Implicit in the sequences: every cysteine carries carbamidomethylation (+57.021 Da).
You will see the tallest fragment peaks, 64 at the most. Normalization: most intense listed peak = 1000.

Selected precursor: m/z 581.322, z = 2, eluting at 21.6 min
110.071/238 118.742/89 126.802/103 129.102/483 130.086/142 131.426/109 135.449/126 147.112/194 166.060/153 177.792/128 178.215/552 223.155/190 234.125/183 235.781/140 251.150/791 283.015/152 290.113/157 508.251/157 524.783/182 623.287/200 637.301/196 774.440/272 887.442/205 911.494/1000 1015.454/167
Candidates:
- LHHAADLEKK [99%]
Chemical formula: C51H84N16O15; Theoretical neutral mass: 1160.6302 Da; Explained intensity: 59%; Bond coverage: 5 of 9; Protein match: Inositol 1,4,5-trisphosphate-gated calcium channel ITPR1 (ITPR1, Q14643); Neutral mass: 1160.629 Da; Stretches of unproven order: A4-E8
Ions assigned: 147.112 y1; 774.440 y7; 911.494 y8; 524.783 y9(2+); 251.150 b2; 887.442 b8; 129.102 y1-H2O; 130.086 y1-NH3; 223.155 a2; 110.071 imm H

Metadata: The sample originates from Homo sapiens. Proteolytic enzyme: trypsin. The instrument was Orbitrap Fusion Lumos.